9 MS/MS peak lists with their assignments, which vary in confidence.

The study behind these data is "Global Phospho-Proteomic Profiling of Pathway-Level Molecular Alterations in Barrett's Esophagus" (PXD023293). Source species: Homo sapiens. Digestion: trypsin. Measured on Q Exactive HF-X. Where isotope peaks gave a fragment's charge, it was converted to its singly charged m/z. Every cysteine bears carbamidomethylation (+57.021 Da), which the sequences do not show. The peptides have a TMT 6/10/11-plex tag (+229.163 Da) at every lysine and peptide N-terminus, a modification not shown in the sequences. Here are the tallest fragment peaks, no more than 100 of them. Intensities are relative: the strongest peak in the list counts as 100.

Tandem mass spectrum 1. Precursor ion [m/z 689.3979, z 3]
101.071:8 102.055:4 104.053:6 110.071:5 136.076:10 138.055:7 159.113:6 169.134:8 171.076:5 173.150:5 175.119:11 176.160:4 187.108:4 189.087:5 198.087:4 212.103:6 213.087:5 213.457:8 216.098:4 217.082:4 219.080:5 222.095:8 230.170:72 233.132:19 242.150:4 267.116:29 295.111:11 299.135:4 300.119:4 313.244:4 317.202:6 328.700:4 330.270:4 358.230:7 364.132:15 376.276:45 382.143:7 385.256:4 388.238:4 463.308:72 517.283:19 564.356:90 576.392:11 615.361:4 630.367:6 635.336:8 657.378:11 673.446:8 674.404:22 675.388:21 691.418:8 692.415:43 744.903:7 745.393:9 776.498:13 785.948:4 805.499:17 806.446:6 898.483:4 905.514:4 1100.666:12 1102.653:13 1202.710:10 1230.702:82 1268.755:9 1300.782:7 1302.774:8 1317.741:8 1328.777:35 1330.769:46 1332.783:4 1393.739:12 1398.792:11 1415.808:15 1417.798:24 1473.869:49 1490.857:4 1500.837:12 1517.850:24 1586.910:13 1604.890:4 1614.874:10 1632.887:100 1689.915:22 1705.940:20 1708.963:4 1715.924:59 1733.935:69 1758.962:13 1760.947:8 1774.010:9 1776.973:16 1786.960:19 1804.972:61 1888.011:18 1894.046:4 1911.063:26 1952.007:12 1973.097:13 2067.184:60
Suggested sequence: QYNVGPSVSKYPLR
Estimated confidence: 0.90
Formula: C89[13C]8H154N22[15N]2O25
Error: -0.4 ppm
Share of listed intensity explained: 8%
Identified fragments: imm Q at 101.071; imm Y at 136.076; y1 at 175.119; intact tag at 230.170; b1 at 358.230; y3 at 385.256; b3 at 635.336; y10 at 1332.783; y13 at 1708.963

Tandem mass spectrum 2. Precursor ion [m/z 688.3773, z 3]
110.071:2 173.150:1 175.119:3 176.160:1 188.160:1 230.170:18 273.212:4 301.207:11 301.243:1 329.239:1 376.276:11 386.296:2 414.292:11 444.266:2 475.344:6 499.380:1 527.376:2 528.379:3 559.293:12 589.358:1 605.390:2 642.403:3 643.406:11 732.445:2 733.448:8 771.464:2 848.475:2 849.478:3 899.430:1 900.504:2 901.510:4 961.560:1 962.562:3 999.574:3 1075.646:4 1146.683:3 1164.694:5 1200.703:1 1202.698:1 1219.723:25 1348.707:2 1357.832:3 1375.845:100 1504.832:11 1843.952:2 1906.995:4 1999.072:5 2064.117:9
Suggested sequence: VDDPQDVFKPTTSR
Estimated confidence: 0.90
Formula: C85[13C]8H149N21[15N]2O29
Error: +0.0 ppm
Share of listed intensity explained: 18%
Identified fragments: y1 at 175.119; intact tag at 230.170; a1 at 301.243; b1 at 329.239; b2 at 444.266; b3 at 559.293; b6 at 899.430; y8-H2O at 1146.683; y8 at 1164.694; y11 at 1504.832

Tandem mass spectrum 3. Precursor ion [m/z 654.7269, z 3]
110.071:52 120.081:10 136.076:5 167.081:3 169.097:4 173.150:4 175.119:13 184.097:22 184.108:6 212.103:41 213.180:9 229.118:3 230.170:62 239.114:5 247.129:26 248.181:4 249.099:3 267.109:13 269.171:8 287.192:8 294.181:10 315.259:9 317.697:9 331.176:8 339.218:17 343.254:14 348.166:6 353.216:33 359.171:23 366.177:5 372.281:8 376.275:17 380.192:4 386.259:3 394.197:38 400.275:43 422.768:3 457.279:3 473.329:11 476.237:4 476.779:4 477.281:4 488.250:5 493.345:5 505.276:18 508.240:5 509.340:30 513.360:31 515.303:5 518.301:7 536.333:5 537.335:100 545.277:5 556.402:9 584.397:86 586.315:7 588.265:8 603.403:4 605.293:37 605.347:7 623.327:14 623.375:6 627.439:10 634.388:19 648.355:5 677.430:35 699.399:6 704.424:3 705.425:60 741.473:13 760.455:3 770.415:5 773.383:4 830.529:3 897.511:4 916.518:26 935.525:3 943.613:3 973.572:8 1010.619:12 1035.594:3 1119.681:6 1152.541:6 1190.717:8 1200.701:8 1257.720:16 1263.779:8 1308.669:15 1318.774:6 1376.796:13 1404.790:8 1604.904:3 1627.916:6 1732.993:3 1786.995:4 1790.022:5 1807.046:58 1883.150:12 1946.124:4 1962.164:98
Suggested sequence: GGNQLPRPPIVGGNK
Estimated confidence: 0.90
Formula: C81[13C]8H150N24[15N]2O23
Error: +0.6 ppm
Share of listed intensity explained: 15%
Identified fragments: intact tag at 230.170; b1 at 287.192; y1 at 376.275; b7++ at 476.779; b7++ isotope at 477.281; b4 at 586.315; b5 at 699.399; b7-NH3 at 935.525; y8 at 1010.619; y10 at 1263.779; parent at 1962.164

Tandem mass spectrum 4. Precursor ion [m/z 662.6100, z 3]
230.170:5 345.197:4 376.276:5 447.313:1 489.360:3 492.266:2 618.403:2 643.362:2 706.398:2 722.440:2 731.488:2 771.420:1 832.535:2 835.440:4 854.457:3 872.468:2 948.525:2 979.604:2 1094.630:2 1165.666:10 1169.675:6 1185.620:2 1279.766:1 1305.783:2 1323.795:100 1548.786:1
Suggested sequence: no reliable match

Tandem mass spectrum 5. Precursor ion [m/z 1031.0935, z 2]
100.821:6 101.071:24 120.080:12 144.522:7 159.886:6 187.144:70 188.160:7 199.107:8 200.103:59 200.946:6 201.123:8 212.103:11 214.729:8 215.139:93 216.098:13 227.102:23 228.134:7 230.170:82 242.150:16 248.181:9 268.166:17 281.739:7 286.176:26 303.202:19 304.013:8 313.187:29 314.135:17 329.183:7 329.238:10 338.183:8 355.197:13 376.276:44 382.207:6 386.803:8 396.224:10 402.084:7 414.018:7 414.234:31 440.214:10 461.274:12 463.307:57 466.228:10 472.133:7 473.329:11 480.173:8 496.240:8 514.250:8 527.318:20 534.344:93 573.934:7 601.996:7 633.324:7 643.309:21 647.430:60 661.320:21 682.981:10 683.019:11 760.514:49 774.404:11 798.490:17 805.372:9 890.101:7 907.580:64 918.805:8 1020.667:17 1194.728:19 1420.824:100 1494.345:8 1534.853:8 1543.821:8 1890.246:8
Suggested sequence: EEGMRAVLDALLASK
Estimated confidence: 0.45
Identified fragments: intact tag at 230.170; y1 at 376.276; y2 at 463.307; y3 at 534.344; y4 at 647.430; y5 at 760.514

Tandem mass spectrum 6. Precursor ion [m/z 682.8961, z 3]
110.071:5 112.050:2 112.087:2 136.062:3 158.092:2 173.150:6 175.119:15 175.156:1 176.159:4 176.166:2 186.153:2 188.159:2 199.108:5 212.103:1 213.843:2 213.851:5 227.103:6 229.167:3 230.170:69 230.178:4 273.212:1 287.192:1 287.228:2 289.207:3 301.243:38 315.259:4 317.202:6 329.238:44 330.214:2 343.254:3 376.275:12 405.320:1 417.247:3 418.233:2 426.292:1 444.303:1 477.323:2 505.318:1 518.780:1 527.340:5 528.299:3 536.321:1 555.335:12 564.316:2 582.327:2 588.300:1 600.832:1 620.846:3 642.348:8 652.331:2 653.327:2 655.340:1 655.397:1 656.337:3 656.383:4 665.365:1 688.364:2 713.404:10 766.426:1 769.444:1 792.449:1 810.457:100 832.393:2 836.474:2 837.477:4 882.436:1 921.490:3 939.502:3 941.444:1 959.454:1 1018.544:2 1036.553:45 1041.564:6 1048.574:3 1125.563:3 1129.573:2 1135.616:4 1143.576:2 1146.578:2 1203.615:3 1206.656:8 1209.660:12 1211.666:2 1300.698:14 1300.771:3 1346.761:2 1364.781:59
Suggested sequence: no reliable match

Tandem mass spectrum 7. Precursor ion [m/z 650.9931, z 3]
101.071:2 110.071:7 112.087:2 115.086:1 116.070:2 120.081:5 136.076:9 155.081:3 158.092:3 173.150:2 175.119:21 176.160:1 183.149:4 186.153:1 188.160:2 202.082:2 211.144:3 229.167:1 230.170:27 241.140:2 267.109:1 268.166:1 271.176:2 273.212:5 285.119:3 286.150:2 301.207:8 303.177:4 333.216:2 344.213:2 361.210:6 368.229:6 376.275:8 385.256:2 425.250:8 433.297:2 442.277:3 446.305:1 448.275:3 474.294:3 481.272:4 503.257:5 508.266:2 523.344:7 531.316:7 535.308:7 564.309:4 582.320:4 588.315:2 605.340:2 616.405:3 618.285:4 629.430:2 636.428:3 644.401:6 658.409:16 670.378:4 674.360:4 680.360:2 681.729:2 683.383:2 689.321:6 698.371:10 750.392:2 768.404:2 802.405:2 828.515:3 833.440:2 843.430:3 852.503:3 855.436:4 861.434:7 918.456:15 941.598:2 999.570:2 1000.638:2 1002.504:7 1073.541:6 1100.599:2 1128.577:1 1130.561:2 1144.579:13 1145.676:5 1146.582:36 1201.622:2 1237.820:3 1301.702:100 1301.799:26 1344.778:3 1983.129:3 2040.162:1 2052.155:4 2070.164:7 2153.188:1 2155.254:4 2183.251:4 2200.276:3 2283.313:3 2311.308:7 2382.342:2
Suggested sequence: GEPGPDGPPGRTGPM[+15.9949]GAR
Estimated confidence: 0.70
Identified fragments: imm R-NH3 at 112.087; y1-NH3 at 158.092; y1 at 175.119; intact tag at 230.170; y3-NH3 at 286.150; y3 at 303.177; y8-H2O at 843.430; y8 at 861.434; y9 at 918.456

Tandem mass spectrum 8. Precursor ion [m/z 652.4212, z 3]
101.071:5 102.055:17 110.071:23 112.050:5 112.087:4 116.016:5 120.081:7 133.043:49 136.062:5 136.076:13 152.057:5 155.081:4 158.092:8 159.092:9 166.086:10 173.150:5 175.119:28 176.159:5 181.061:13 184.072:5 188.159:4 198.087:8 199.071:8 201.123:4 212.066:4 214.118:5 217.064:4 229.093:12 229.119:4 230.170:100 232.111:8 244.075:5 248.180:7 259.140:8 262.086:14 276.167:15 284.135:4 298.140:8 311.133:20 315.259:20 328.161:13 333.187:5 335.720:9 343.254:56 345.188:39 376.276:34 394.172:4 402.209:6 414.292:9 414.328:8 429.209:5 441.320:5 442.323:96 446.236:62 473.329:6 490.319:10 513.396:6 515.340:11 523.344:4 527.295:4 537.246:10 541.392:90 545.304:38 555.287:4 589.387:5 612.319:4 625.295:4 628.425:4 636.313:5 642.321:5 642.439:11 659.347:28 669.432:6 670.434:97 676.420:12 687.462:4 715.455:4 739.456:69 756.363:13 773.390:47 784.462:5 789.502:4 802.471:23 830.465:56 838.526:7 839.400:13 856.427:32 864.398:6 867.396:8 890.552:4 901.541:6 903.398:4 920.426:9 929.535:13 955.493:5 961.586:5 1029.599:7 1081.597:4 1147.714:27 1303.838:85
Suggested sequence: unknown

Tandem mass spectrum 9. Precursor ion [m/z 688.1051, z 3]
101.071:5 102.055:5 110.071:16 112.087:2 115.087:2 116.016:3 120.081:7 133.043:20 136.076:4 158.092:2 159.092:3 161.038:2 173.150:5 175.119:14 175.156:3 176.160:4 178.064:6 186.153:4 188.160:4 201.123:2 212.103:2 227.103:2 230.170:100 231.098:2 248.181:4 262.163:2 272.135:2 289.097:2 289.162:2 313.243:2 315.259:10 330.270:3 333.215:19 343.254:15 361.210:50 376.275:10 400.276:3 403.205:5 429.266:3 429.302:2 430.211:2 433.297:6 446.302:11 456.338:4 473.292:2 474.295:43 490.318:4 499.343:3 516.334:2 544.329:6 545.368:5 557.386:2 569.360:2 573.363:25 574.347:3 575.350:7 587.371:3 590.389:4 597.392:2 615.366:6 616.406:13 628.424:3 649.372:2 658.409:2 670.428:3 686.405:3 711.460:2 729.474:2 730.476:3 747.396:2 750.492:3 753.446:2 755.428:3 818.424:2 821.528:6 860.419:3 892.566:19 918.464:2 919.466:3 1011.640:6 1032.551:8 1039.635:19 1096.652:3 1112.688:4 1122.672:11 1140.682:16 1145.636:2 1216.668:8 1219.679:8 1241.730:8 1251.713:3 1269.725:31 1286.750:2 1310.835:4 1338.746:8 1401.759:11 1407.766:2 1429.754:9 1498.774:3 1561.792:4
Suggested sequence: unidentified